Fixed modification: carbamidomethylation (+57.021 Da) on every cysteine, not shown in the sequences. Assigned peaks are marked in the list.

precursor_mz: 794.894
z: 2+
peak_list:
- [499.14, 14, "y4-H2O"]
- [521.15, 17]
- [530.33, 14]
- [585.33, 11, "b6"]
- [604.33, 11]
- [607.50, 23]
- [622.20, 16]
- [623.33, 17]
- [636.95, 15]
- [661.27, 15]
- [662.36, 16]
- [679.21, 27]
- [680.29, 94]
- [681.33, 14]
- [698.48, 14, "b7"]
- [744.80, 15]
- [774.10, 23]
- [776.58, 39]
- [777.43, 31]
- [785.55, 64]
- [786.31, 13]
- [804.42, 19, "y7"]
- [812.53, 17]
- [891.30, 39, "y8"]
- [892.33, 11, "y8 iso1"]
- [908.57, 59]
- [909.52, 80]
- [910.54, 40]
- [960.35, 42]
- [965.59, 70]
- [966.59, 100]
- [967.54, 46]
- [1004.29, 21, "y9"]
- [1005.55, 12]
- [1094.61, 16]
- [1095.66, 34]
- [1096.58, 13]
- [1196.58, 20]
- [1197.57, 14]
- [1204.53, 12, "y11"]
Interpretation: EAAISLLSGDDNQQK
Posterior probability: 0.90
Also possible: n/a
Modifications: none | Share of listed intensity explained: 12% | From protein: Lysine--tRNA ligase (KP509_19G049100, A0A8T2SNR1) | Location: 429-443 | Species: Ceratopteris richardii | Stretches of unproven order: E1-I4, S5-L6, G9-K15

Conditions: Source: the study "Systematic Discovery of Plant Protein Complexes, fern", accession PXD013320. The sample was obtained from Ceratopteris richardii. Experimental condition: run type: fraction series; material: frond extract; extract: native extract, size exclusion chromatography. The proteins were cleaved with trypsin. For these measurements the instrument was Orbitrap Fusion. The fragment scans are low resolution (about ±0.5 m/z).